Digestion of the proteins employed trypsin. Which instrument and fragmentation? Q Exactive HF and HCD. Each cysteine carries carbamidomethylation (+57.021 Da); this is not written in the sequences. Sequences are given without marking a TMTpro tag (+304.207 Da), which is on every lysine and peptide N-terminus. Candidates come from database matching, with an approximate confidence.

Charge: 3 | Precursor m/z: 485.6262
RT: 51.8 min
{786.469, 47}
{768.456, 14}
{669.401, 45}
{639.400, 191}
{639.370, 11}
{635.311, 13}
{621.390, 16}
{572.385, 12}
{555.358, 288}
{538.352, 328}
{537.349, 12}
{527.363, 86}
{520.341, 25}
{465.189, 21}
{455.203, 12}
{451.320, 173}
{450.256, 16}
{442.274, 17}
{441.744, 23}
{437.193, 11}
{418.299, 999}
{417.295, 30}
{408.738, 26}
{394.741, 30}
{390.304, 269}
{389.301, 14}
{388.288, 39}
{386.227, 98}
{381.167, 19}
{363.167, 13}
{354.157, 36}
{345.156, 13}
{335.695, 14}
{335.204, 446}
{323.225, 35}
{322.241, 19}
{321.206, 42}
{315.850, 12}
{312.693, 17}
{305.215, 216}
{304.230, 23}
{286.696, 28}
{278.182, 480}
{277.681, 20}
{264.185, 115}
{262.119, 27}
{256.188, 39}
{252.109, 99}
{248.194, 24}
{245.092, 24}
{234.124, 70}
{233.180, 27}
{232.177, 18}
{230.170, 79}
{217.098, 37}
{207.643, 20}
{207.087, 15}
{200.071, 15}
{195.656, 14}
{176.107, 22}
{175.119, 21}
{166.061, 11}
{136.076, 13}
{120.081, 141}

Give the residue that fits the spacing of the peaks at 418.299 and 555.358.
Peak-to-peak difference 137.059; matches histidine (H), residue mass 137.059.

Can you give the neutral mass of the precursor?
1453.857 Da, obtained as 3 × (m/z − 1.00728).

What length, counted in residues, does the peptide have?
Residues: 7.

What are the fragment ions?
y1 451.320, y2 538.352, y3 639.400, y4 786.469, b1 418.299, b2 555.358, b2(2+) 278.182, b3 669.401, b3(2+) 335.204, b4(2+) 408.738, y2-H2O 520.341, y3-H2O 621.390, y4-H2O 768.456, b2-H2O 537.349, b5-H2O(2+) 450.256, a1 390.304, a2 527.363, int(NF-CO) 234.124, int(HN) 252.109, int(NF) 262.119, int(NFT-H2O) 345.156, int(NFT) 363.167, immonium F 120.081, whole tag 305.215

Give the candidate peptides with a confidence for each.
IHNFTSK (confidence 99%)

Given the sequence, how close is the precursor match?
m/z calculated: 485.6252. Resulting error: +2.0 ppm.

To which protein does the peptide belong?
Activity-dependent neuroprotector homeobox protein (Adnp, Q9Z103), residues 483 to 489.

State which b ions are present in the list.
b1, b2, b3 and b4.

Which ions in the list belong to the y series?
y1, y2, y3 and y4.